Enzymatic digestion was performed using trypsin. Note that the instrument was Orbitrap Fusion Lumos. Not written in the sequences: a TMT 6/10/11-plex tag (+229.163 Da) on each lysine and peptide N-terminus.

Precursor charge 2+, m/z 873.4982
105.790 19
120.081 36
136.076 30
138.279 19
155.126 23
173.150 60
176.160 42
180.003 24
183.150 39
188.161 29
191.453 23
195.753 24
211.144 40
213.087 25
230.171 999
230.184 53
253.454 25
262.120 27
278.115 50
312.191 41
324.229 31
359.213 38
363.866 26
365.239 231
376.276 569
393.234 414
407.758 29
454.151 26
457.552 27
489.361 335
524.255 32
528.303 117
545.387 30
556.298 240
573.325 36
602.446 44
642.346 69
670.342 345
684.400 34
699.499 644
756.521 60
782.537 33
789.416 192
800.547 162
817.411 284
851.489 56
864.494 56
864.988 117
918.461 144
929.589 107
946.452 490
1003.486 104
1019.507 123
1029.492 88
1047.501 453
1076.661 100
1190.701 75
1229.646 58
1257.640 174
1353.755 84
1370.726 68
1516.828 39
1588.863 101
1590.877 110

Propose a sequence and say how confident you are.
YYNFETPIIK (near certain, 99%)

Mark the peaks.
[(120.081, "imm(F)"), (136.076, "imm(Y)"), (183.150, "int(PI-CO)"), (211.144, "int(PI)"), (230.171, "tag ion"), (262.120, "int(NF)"), (278.115, "int(YN)"), (312.191, "int(TPI)"), (324.229, "int(PII)"), (365.239, "a1"), (376.276, "y1"), (393.234, "b1"), (489.361, "y2"), (528.303, "a2"), (556.298, "b2"), (602.446, "y3"), (642.346, "a3"), (670.342, "b3"), (699.499, "y4"), (782.537, "y5-H2O"), (789.416, "a4"), (800.547, "y5"), (817.411, "b4"), (864.494, "p-H2O^2+"), (864.988, "p-NH3^2+"), (918.461, "a5"), (929.589, "y6"), (946.452, "b5"), (1019.507, "a6"), (1029.492, "b6-H2O"), (1047.501, "b6"), (1076.661, "y7"), (1190.701, "y8"), (1229.646, "a8"), (1257.640, "b8"), (1353.755, "y9"), (1370.726, "b9")]

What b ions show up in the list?
b1, b2, b3, b4, b5, b6, b8 and b9.